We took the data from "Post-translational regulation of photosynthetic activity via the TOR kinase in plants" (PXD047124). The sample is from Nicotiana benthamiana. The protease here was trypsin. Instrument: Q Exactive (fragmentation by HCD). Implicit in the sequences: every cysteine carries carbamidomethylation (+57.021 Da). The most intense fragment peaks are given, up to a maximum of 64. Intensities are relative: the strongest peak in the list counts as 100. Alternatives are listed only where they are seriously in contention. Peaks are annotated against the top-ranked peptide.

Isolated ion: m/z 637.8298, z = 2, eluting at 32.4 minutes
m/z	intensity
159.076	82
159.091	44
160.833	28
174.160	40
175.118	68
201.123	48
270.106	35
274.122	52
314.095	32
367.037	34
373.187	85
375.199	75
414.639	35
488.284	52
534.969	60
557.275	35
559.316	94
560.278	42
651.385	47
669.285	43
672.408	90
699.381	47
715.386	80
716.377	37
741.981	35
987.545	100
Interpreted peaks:
y(1) +R	175.118
y(3) +AE	375.199
y(4) +L	488.284
y(5) +A	559.316
y(6) +L	672.408
y(9) +SDL	987.545
b(2) +AS	159.076
b(3)-H2O	270.106
Peptide call: ASESDLLALAER
ID confidence: probable
PTMs: none; Error: -5.0 ppm; Matched intensity: 42%; Bond coverage: 7 of 11; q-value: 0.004; Observed mass: 1273.645 Da; Order taken from the database: A1-S2, S4-L6, A10-E11